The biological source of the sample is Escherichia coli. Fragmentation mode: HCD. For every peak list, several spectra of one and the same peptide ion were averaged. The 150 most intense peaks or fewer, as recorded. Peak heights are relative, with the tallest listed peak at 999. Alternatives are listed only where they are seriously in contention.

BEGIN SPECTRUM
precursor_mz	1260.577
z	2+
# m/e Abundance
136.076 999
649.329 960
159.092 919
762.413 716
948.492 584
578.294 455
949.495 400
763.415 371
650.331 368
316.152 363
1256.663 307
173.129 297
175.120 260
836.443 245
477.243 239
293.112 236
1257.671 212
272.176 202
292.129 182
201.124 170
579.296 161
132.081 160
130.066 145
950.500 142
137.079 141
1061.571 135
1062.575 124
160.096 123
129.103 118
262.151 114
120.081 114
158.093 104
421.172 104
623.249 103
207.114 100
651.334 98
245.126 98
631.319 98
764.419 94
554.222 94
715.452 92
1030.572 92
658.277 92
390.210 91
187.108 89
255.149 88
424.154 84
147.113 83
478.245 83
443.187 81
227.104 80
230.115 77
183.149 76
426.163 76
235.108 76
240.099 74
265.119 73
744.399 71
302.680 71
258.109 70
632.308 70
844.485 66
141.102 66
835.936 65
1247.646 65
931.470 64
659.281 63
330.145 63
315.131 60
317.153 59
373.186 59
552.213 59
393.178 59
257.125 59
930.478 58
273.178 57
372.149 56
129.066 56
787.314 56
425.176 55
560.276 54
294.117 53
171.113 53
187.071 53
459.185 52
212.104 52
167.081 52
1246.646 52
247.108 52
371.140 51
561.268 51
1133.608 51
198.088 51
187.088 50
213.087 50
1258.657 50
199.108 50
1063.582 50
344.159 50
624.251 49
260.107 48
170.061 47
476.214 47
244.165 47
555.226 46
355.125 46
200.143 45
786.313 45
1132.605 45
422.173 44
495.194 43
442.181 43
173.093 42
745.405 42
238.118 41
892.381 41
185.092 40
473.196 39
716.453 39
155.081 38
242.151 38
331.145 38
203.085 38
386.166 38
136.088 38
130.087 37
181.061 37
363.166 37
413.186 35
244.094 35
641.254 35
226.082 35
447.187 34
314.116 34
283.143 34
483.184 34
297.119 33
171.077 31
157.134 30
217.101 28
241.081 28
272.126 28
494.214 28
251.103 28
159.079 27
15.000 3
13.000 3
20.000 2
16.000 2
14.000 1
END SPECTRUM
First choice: GAYEM(ox)AYSQQENALWLATSQSR
Certainty: 0.85
Other candidates: GAYEM(ox)AYSQQENALWIATSQSR (0.15)
Elemental formula: C108H162N30O38S
Monoisotopic mass: 2519.1387 Da
Intensity explained: 63%
Backbone bonds with an ion: 14 of 21
Residues whose order the peaks leave open: G1-A2, M5-E11
Assignments, taking the likeliest candidate:
* 136.076 = imm. Y
* 649.329 = y6
* 159.092 = imm. W
* 762.413 = y7
* 948.492 = y8
* 578.294 = y5
* 949.495 = y8 isotope
* 763.415 = y7 isotope
* 650.331 = y6 isotope
* 175.120 = y1
* 477.243 = y4
* 293.112 = int. YE
* 292.129 = b3
* 579.296 = y5 isotope
* 950.500 = y8 2nd isotope
* 137.079 = imm. Y isotope
* 1061.571 = y9
* 1062.575 = y9 isotope
* 160.096 = imm. W isotope
* 262.151 = y2
* 158.093 = y1-NH3
* 421.172 = b4
* 207.114 = int. AY-CO
* 651.334 = y6 2nd isotope
* 245.126 = y2-NH3
* 631.319 = y6-H2O
* 764.419 = y7 2nd isotope
* 390.210 = y3
* 478.245 = y4 isotope
* 443.187 = int. QENA
* 230.115 = int. QE-CO
* 235.108 = int. AY
* 240.099 = int. QE-H2O
* 265.119 = int. YE-CO
* 744.399 = y7-H2O
* 258.109 = int. QE
* 632.308 = y6-NH3
* 1247.646 = y11 isotope
* 931.470 = y8-NH3
* 315.131 = int. ENA
* 373.186 = y3-NH3
* 393.178 = a4
* 257.125 = int. QQ
* 930.478 = y8-H2O
* 372.149 = int. QEN
* 129.066 = b2
* 560.276 = y5-H2O
* 294.117 = int. YE isotope
* 1246.646 = y11
* 561.268 = y5-NH3
* 1133.608 = y10 isotope
* 1063.582 = y9 2nd isotope
* 344.159 = int. SQQ
* 1132.605 = y10
* 422.173 = b4 isotope
* 173.093 = int. AT
* 745.405 = y7-H2O isotope
* 473.196 = int. SQQE
* 155.081 = int. AT-H2O
* 386.166 = int. QQE
* 244.094 = int. EN
* 226.082 = int. EN-H2O
* 297.119 = int. ENA-H2O
* 251.103 = int. YS